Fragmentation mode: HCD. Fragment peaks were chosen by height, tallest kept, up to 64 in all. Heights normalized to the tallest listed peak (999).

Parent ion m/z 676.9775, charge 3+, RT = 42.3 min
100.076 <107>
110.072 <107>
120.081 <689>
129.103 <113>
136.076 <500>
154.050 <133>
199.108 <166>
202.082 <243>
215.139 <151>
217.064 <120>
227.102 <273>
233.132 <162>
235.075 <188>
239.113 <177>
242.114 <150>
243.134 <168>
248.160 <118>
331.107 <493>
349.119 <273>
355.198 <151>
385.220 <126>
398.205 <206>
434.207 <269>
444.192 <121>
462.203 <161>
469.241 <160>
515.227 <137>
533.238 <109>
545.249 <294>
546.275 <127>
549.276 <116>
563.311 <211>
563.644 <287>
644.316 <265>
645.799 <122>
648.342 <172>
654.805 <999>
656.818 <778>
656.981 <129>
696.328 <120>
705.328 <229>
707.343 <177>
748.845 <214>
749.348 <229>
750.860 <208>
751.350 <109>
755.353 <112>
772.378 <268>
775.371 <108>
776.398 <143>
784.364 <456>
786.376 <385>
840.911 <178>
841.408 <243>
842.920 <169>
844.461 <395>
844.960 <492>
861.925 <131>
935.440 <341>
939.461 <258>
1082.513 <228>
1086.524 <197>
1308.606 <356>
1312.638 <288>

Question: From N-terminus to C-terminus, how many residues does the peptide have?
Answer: Length: 18 residues.

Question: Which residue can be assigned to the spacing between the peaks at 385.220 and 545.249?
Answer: The peaks are 160.029 apart, matching cysteine (C) with carbamidomethylation with residue mass 160.031.

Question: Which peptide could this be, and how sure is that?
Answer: GGSM[+15.9949]LASTPEFYQVC[+57.0215]HTK
Conf.: confident

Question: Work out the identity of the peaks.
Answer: y2 +TK at 248.160, y3 +H at 385.220, y4 +C[+57.0215] at 545.249, y5 +V at 644.316, y6 +Q at 772.378, y7 +Y at 935.440, y8 +F at 1082.513, y10 +PE at 1308.606, y10++ at 654.805, y11++ +T at 705.328, y12++ +S at 748.845, y13++ +A at 784.364, y14++ +L at 840.911, b3 +GGS at 202.082, b4 +M[+15.9949] at 349.119, b5 +L at 462.203, b6 +A at 533.238, y1-H2O at 129.103, y6-NH3 at 755.353, y10-H2O++ at 645.799, y11-H2O++ at 696.328, b4-H2O at 331.107, b5-CH4SO at 398.205, b5-H2O at 444.192, b6-CH4SO at 469.241, b6-H2O at 515.227, a5 at 434.207, internal-TP at 199.108, internal-SM[+15.9949]-H2O at 217.064, internal-PE at 227.102, internal-SM[+15.9949] at 235.075, internal-HT at 239.113, Imm-H at 110.072, Imm-F at 120.081, Imm-Y at 136.076, y12++ isotope at 749.348, y14++ isotope at 841.408

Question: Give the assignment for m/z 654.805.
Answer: m/z: 654.805 | Ion: y10++ | Description: the last 10 residues (PEFYQVCHTK), charge 2+